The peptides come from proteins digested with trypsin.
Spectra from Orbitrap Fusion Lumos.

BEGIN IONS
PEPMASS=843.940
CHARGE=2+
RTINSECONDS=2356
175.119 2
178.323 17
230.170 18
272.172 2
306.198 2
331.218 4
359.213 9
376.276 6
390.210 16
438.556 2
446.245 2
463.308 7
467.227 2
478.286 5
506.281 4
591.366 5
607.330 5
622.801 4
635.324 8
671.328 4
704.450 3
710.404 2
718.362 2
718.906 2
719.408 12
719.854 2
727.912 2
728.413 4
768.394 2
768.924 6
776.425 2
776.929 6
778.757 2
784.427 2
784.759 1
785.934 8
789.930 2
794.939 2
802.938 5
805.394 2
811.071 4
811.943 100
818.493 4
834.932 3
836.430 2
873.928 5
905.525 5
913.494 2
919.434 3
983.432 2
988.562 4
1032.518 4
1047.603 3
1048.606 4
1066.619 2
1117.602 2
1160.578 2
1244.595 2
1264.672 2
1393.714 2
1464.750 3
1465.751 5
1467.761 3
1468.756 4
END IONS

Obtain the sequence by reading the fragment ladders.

The precursor has m/z 843.940 and charge 2+, which gives a neutral mass of 1685.865 Da.

y series, read from the C-terminus, starting from water plus a proton (19.018):
y1 376.276: +357.258 = K(+229.16)
y2 463.308: +87.032 = S
y3 591.366: +128.058 = Q
y4 704.450: +113.084 = L/I
y5 818.493: +114.043 = N
y6 905.525: +87.032 = S
MH+ minus the last y ion: 781.35 = an open gap

We read the b series from the N-terminus, starting from a proton (1.007):
b1 359.213: +358.206 = E with the terminal +229.16
b2 506.281: +147.068 = F
b3 635.324: +129.043 = E
b 983.432: +348.108 = an open gap

Given the precursor mass, the b ion at 635.324 and the y ion at 905.525 break bonds that are 147.03 apart: M(+15.99)

So the match is (+229.16)-EFEM(+15.99)SNLQSK(+229.16), and its mass works out to 1685.870 Da. Caveat: nothing in these steps tells L from I.

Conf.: very strong
Assignments: intact tag at 230.170, a1 at 331.218, b1 at 359.213, y1 at 376.276, y2 at 463.308, a2 at 478.286, b2 at 506.281, y3 at 591.366, a3 at 607.330, b3 at 635.324, y4 at 704.450, b4-CH4SO at 718.362, b5-CH4SO at 805.394, precursor-CH4SO^2 at 811.943, y5 at 818.493, precursor-H2O^2 at 834.932, y6 at 905.525, b6-CH4SO at 919.434, b6 at 983.432, y7-CH4SO at 988.562, b7-CH4SO at 1032.518, y8-CH4SO at 1117.602, b8-CH4SO at 1160.578, y9-CH4SO at 1264.672